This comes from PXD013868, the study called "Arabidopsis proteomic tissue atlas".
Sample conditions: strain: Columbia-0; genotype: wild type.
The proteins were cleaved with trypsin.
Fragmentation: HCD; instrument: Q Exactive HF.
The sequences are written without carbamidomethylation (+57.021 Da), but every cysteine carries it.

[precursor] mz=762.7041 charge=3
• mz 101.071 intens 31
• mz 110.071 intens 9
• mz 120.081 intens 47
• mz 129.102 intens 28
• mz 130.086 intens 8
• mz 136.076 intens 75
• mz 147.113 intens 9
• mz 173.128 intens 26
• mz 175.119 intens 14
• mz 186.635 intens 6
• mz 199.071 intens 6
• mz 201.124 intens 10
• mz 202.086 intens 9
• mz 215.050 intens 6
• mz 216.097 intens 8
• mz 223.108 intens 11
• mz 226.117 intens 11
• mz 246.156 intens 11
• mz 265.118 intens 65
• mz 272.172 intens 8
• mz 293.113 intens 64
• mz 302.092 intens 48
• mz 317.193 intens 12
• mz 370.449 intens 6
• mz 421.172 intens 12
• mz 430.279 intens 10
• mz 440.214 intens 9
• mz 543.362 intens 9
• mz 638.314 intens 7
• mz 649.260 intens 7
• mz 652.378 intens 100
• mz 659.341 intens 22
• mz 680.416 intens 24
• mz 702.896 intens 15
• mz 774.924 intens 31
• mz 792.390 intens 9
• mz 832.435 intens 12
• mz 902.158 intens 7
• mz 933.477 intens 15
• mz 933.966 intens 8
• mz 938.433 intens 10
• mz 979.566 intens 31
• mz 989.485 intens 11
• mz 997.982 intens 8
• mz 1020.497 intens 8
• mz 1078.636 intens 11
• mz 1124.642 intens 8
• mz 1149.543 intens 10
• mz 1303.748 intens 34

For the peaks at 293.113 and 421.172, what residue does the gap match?
Delta = 128.059; match: glutamine (Q) (residue mass 128.059).

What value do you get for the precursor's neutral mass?
Taking the proton mass 1.00728 off the m/z and then multiplying by 3 gives 2285.090 Da.

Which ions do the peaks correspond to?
{"175.119": "y(1)", "246.156": "y(2)", "317.193": "y(3)", "430.279": "y(4)", "543.362": "y(5)", "680.416": "y(6)", "979.566": "y(9)", "1078.636": "y(10)", "1303.748": "y(12)", "652.378": "y(12) 2+", "702.896": "y(13) 2+", "774.924": "y(15) 2+", "832.435": "y(16) 2+", "933.477": "y(18) 2+", "293.113": "b(2)", "421.172": "b(3)", "265.118": "a(2)", "216.097": "internal QS", "226.117": "internal PQ", "440.214": "internal PQVD", "101.071": "Imm-Q", "110.071": "Imm-H", "136.076": "Imm-Y"}

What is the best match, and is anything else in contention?
YEQSDDGSTPQVDLAHLLAAR
Match probability: 99%

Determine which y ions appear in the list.
y1, y2, y3, y4, y5, y6, y9, y10, y12, y13, y15, y16 and y18.

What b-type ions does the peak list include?
b2 and b3.

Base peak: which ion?
The annotation at m/z 652.378 is y(12) 2+, which stands for the last 12 residues (PQVDLAHLLAAR), charge 2+.